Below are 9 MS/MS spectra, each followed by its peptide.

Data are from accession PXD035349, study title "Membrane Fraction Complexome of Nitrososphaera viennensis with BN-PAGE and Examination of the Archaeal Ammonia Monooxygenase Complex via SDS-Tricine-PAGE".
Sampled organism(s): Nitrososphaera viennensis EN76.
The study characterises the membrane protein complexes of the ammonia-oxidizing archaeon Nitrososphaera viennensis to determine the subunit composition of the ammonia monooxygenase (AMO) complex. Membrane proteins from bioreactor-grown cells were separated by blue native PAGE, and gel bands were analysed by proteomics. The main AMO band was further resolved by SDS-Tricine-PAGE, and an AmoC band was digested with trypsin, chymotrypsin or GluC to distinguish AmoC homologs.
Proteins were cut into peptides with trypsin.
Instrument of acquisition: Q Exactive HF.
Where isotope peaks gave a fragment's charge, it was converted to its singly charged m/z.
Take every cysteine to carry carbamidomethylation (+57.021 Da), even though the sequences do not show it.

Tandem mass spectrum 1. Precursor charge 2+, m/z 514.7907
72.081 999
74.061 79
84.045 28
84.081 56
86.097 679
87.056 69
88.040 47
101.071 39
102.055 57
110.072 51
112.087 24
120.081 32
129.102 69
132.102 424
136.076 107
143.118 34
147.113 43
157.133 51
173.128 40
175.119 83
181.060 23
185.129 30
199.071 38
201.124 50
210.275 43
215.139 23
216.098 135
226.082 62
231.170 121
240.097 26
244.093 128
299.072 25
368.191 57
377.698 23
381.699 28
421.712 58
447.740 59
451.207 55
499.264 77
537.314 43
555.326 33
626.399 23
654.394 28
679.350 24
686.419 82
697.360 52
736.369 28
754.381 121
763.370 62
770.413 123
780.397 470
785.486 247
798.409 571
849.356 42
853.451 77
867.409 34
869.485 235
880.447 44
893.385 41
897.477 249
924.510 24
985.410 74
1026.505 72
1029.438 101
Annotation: 132.102: y1+ | 231.170: y2+ | 686.419: y6+ | 785.486: y7+ | 244.093: b2+ | 499.264: b4+ | 697.360: b6+ | 798.409: b7+ | 897.477: b8+ | 226.082: b2-H2O+ | 679.350: b6-H2O+ | 780.397: b7-H2O+ | 880.447: b8-NH3+ | 87.056: a1+ | 216.098: a2+ | 770.413: a7+ | 869.485: a8+ | 173.128: internal TV-CO | 201.124: internal TV | 72.081: V immonium | 74.061: T immonium | 84.045: E-H2O immonium | 86.097: L/I immonium | 102.055: E immonium | 112.087: R-NH3 immonium
Possible sequences:
1. NEVRPTTVI | confident, 99%

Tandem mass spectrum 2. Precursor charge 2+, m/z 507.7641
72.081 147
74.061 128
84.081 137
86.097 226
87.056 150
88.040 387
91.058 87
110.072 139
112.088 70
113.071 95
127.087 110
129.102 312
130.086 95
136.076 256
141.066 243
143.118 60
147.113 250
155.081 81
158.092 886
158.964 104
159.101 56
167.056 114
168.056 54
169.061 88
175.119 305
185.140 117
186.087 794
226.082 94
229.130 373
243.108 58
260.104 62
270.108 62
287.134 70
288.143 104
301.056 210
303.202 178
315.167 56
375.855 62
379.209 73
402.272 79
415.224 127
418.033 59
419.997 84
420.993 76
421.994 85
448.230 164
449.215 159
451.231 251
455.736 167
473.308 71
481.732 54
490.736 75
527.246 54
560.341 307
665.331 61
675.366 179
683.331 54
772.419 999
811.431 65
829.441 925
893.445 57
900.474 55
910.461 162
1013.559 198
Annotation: 147.113: y1+ | 303.202: y3+ | 402.272: y4+ | 473.308: y5+ | 560.341: y6+ | 675.366: y7+ | 772.419: y8+ | 829.441: y9+ | 415.224: y9++ | 900.474: y10+ | 186.087: b2+ | 243.108: b3+ | 129.102: y1-H2O+ | 130.086: y1-NH3+ | 811.431: y9-H2O+ | 169.061: b2-NH3+ | 226.082: b3-NH3+ | 87.056: a1+ | 158.092: a2+ | 127.087: internal GP-CO | 155.081: internal GP | 270.108: internal GPD | 315.167: internal SAVG | 527.246: internal PDSAVG | 72.081: V immonium | 84.081: K-NH3 immonium | 88.040: D immonium
Possible sequences:
1. NAGPDSAVGVK | confident, 99%

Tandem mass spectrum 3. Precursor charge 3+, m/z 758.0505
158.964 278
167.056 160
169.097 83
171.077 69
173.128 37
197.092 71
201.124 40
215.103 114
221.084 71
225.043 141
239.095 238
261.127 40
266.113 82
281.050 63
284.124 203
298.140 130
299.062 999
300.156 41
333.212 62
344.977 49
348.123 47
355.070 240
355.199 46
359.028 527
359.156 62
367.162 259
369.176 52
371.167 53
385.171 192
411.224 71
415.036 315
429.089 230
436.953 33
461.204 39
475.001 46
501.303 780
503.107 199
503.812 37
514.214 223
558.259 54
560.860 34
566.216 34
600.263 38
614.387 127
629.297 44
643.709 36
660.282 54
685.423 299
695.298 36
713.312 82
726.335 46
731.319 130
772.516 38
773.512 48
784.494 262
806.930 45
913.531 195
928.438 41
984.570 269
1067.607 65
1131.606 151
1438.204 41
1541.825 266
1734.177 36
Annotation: 333.212: y3+ | 501.303: y5+ | 614.387: y6+ | 685.423: y7+ | 784.494: y8+ | 913.531: y9+ | 984.570: y10+ | 1131.606: y11+ | 1541.825: y15+ | 806.930: y16++ | 215.103: b2+ | 660.282: b6+ | 731.319: b7+ | 1067.607: y11-CH4SO+ | 197.092: b2-H2O+ | 284.124: b3-H2O+ | 385.171: b4-H2O+ | 514.214: b5-H2O+ | 713.312: b7-H2O+ | 298.140: internal PAE | 300.156: internal AEV | 348.123: internal M(+15.99)AE | 355.199: internal PASV | 359.156: internal TEQ | 369.176: internal APAE | 411.224: internal PAEI | 461.204: internal AEIM(+15.99) | 558.259: internal PAEIM(+15.99) | 629.297: internal PAEIM(+15.99)A
Possible sequences:
1. (+42.01)-ATSTEQAPAEIM(+15.99)AEVAIPASVK | confident, 99%

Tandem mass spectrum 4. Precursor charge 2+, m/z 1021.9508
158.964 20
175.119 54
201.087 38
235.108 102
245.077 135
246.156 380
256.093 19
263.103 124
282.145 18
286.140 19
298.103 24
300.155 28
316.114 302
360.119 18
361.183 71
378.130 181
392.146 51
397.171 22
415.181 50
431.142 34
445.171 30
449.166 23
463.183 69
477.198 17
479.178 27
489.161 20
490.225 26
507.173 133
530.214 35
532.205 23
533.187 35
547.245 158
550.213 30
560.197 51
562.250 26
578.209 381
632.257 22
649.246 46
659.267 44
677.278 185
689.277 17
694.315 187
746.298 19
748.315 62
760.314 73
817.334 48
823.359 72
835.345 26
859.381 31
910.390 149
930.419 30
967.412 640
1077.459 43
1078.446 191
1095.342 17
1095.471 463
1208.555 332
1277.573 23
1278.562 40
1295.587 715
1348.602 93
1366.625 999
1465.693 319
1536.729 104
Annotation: 175.119: y1+ | 246.156: y2+ | 361.183: y3+ | 490.225: y4+ | 547.245: y5+ | 694.315: y6+ | 823.359: y7+ | 910.390: y8+ | 967.412: y9+ | 1095.471: y10+ | 1208.555: y11+ | 1295.587: y12+ | 1366.625: y13+ | 1465.693: y14+ | 1536.729: y15+ | 263.103: b2+ | 378.130: b3+ | 507.173: b4+ | 578.209: b5+ | 677.278: b6+ | 748.315: b7+ | 835.345: b8+ | 1077.459: y10-H2O+ | 1078.446: y10-NH3+ | 1277.573: y12-H2O+ | 1278.562: y12-NH3+ | 1348.602: y13-H2O+ | 360.119: b3-H2O+ | 489.161: b4-H2O+ | 560.197: b5-H2O+ | 659.267: b6-H2O+ | 817.334: b8-H2O+ | 930.419: b9-H2O+ | 235.108: a2+ | 479.178: a4+ | 550.213: a5+ | 201.087: internal EA | 245.077: internal DE | 282.145: internal EAV-H2O | 298.103: internal DEA-H2O | 300.155: internal EAV | 316.114: internal DEA | 392.146: internal FDE | 415.181: internal DEAV | 449.166: internal FGED | 463.183: internal FDEA
Possible sequences:
1. DFDEAVASLQGSEFGEDAR | confident, 99%

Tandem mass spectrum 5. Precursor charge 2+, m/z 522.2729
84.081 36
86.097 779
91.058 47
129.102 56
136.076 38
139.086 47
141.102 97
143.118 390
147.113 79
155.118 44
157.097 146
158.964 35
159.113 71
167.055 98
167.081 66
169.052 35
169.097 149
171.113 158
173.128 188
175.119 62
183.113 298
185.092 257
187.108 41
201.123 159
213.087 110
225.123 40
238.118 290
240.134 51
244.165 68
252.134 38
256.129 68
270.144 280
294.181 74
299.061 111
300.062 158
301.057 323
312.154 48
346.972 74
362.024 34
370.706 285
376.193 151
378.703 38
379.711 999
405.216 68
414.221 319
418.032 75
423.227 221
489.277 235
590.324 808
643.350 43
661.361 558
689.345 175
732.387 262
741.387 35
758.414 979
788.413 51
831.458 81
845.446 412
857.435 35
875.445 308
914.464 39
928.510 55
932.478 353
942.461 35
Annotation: 147.113: y1+ | 732.387: y7+ | 831.458: y8+ | 928.510: y9+ | 213.087: b2+ | 312.154: b3+ | 129.102: y1-H2O+ | 185.092: a2+ | 84.081: K-NH3 immonium | 86.097: L/I immonium
Possible sequences:
1. DPVSNEAAIK | probable, 90%

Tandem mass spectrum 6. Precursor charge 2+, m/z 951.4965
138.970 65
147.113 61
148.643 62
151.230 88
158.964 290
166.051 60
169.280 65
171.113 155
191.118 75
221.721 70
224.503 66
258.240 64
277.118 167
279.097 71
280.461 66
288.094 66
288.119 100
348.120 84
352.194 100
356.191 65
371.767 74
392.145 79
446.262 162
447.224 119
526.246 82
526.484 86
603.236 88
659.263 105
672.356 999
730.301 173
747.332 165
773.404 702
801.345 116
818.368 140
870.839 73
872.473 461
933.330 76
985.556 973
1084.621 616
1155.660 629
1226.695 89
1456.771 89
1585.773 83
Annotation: 147.113: y1+ | 446.262: y4+ | 672.356: y6+ | 773.404: y7+ | 872.473: y8+ | 985.556: y9+ | 1084.621: y10+ | 1155.660: y11+ | 1226.695: y12+ | 171.113: b2+ | 447.224: b4+ | 747.332: b7+ | 818.368: b8+ | 659.263: b6-NH3+ | 730.301: b7-NH3+ | 801.345: b8-NH3+ | 277.118: internal FE | 356.191: internal NAAV | 392.145: internal FED
Possible sequences:
1. VAFEDNAAVLVTPEGEIK | confident, 99%

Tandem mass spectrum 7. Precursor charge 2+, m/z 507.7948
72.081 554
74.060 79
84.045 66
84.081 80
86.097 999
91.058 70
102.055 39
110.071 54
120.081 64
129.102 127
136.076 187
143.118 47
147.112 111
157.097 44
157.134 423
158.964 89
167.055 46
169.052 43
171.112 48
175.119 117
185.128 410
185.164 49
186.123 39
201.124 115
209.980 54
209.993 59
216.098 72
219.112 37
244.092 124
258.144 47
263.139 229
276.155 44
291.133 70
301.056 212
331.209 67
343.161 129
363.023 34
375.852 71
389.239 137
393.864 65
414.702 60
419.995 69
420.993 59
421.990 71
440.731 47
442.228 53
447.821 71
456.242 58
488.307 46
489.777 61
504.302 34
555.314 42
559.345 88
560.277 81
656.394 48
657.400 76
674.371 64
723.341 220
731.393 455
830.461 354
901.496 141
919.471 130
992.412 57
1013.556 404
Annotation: 147.112: y1+ | 276.155: y2+ | 389.239: y3+ | 488.307: y4+ | 559.345: y5+ | 674.371: y6+ | 731.393: y7+ | 830.461: y8+ | 901.496: y9+ | 185.128: b2+ | 456.242: b5+ | 129.102: y1-H2O+ | 258.144: y2-H2O+ | 157.134: a2+ | 143.118: internal AV-CO | 157.097: internal VG | 171.112: internal AV | 244.092: internal GDA | 343.161: internal AVGD | 72.081: V immonium | 84.045: E-H2O immonium | 84.081: K-NH3 immonium | 86.097: L/I immonium | 102.055: E immonium
Possible sequences:
1. LAVGDAVIEK | confident, 99%

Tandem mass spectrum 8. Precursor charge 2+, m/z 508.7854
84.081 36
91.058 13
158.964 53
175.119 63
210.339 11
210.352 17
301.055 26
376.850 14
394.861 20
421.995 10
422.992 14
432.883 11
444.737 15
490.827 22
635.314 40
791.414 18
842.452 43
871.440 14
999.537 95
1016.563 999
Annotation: 175.119: y1+ | 635.314: y5+ | 791.414: y6+ | 444.737: y7++ | 842.452: b7+ | 871.440: y7-NH3+ | 1016.563: precursor+ | 84.081: K-NH3 immonium
Possible sequences:
1. KPRPYAER | probable, 90%

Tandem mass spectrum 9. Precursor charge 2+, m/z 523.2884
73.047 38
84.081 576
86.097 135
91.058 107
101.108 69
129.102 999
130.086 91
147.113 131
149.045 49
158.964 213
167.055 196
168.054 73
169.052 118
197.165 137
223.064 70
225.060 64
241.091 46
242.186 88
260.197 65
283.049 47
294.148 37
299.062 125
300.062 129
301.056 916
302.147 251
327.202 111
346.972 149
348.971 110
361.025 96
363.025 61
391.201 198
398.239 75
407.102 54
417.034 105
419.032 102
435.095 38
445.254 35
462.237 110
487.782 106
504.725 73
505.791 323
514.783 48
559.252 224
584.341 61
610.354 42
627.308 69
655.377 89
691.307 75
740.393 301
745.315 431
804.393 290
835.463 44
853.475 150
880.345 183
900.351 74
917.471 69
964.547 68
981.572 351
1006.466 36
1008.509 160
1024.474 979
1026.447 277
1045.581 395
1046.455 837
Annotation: 147.113: y1+ | 294.148: y2+ | 391.201: y3+ | 462.237: y4+ | 691.307: y6+ | 804.393: y7+ | 917.471: y8+ | 242.186: b2+ | 584.341: b5+ | 655.377: b6+ | 129.102: y1-H2O+ | 130.086: y1-NH3+ | 327.202: y3-CH4SO+ | 398.239: y4-CH4SO+ | 559.252: y5-H2O+ | 627.308: y6-CH4SO+ | 740.393: y7-CH4SO+ | 853.475: y8-CH4SO+ | 835.463: b8-CH4SO+ | 101.108: a1+ | 84.081: K-NH3 immonium | 86.097: L/I immonium
Possible sequences:
1. KILNDAPM(+15.99)K | probable, 90%